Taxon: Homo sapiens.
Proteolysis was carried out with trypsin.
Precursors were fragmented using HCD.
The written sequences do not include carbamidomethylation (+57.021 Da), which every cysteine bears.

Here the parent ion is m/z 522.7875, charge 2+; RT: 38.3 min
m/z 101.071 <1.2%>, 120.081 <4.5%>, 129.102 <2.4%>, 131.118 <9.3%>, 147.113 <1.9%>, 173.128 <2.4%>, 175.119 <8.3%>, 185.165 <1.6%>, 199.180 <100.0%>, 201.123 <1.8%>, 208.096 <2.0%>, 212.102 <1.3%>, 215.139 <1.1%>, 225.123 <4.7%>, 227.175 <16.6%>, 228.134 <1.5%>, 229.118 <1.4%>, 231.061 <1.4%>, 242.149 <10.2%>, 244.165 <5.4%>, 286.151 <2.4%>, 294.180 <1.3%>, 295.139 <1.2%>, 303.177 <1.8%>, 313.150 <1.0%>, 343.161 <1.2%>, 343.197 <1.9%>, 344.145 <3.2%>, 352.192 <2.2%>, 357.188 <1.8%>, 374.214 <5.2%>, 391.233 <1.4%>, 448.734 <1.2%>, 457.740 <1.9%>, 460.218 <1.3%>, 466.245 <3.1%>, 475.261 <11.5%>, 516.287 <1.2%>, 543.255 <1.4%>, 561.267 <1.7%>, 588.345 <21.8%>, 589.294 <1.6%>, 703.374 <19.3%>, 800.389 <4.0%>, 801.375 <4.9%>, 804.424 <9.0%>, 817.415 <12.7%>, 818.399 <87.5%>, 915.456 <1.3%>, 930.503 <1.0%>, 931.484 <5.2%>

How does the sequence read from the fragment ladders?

With a charge of 2+, the precursor at m/z 522.7875 amounts to 1043.560 Da as a neutral molecule.

In the y series, reading runs from the C-terminus and begins at water plus a proton (19.018):
y1 175.119: +156.101 = R
y2 303.177: +128.058 = Q
y3 374.214: +71.037 = A
y4 475.261: +101.047 = T
y5 588.345: +113.084 = L/I
y6 703.374: +115.029 = D
y7 818.399: +115.025 = tentatively D
y8 931.484: +113.085 = L/I
Gap between the last y ion and the whole peptide (MH+): 113.08 = L/I

So far the sequence reads LL{115.025}DLTAQR, with masses in place of the unread parts. L stands for leucine or isoleucine, which have the same mass.

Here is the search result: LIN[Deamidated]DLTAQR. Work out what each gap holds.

115.025: N[Deamidated], 115.027 by calculation
Whole peptide: calculated 1043.561 Da, measured 1043.560.

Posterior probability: 99%
Ions assigned:
m/z 101.071: imm(Q)
m/z 175.119: y1
m/z 199.180: a2
m/z 201.123: int IN[Deamidated]-CO
m/z 215.139: int LT
m/z 227.175: b2
m/z 229.118: int IN[Deamidated]
m/z 231.061: int N[Deamidated]D
m/z 286.151: y2-NH3
m/z 303.177: y2
m/z 344.145: int IN[Deamidated]D
m/z 352.192: y6^2
m/z 357.188: y3-NH3
m/z 374.214: y3
m/z 466.245: y8^2
m/z 475.261: y4
m/z 588.345: y5
m/z 703.374: y6
m/z 800.389: y7-H2O
m/z 801.375: y7-NH3
m/z 818.399: y7
m/z 931.484: y8